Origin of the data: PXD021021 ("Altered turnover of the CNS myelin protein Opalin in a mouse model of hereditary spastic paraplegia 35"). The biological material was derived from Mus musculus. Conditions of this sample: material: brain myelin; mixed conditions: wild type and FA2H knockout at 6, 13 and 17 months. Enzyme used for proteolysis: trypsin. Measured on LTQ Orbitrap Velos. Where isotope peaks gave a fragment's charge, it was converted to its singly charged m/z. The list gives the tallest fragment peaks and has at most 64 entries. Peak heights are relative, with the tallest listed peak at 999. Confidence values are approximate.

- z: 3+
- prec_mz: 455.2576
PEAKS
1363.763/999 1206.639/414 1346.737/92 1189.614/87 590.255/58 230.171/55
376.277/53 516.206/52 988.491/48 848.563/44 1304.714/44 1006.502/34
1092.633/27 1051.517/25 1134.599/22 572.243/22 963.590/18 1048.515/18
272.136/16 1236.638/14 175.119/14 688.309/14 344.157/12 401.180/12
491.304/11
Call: RDEDK(+229.16)DK(+229.16)
ID confidence: good, 90%
PTMs: a TMT 6/10/11-plex tag on K5 and a TMT 6/10/11-plex tag on K7
Theoretical neutral mass: 1362.7509 Da
Precursor error: +0.1 ppm
Intensity explained: 61%
Bond coverage: 5 of 6
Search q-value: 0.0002
From protein: Sodium/potassium-transporting ATPase subunit beta-1 (Atp1b1, P14094)
Protein positions: 218-224
Observed mass: 1362.751 Da
Residues whose order the peaks leave open: R1-D2
Assignments: 230.171: cleaved tag | 272.136: b2 | 376.277: y1 | 401.180: b3 | 491.304: y2 | 516.206: b4 | 848.563: y3 | 963.590: y4 | 988.491: b6 | 1092.633: y5 | 1363.763: p